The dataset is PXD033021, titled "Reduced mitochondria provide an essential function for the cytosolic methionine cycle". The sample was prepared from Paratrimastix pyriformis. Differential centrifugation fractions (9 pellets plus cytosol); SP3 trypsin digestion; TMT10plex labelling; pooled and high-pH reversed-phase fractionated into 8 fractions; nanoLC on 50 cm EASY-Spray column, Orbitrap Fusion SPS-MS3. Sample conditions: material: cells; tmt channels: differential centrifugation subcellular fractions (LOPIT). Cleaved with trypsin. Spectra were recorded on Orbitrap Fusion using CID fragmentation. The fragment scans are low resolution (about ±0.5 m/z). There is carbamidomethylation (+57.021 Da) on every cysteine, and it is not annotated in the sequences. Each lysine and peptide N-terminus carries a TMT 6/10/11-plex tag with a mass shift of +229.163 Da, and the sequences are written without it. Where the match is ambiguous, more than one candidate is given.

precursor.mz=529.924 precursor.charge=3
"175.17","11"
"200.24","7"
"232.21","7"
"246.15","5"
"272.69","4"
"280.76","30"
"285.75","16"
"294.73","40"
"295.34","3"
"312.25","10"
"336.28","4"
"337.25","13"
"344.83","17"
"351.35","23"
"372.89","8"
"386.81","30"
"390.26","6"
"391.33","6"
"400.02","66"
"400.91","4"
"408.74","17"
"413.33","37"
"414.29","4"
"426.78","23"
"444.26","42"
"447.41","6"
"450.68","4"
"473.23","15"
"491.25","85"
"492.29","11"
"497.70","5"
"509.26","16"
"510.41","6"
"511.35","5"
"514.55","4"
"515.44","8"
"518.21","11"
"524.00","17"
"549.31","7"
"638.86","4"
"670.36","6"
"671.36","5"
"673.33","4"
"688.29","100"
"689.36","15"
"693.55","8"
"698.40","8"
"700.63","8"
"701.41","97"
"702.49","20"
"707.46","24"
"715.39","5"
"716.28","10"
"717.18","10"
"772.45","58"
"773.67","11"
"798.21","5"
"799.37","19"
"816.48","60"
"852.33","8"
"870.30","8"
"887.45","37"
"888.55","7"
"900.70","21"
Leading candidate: CTPLAQCDTHR
Reliability: almost certain, 99%
Molecular formula: C61[13C]4H107N20[15N]O21S2 | Backbone bonds with an ion: 9 of 10 | Taxon: Paratrimastix pyriformis | Neutral mass: 1586.750 Da | Residues the ladder does not order: C7-D8
Matched peaks: 175.17 (y(1)), 312.25 (y(2)), 413.33 (y(3)), 688.29 (y(5)), 344.83 (y(5)(2+)), 816.48 (y(6)), 408.74 (y(6)(2+)), 887.45 (y(7)), 444.26 (y(7)(2+)), 549.31 (y(9)(2+)), 390.26 (b(1)), 491.25 (b(2)), 294.73 (b(3)(2+)), 701.41 (b(4)), 351.35 (b(4)(2+)), 772.45 (b(5)), 386.81 (b(5)(2+)), 638.86 (b(9)(2+)), 707.46 (b(10)(2+)), 670.36 (y(5)-H2O), 799.37 (y(6)-NH3), 473.23 (b(2)-H2O), 698.40 (b(10)-H2O(2+)), 524.00 (p-H2O(3+)), 414.29 (y(3) 13C), 492.29 (b(2) 13C), 689.36 (y(5) 13C), 702.49 (b(4) 13C), 888.55 (y(7) 13C)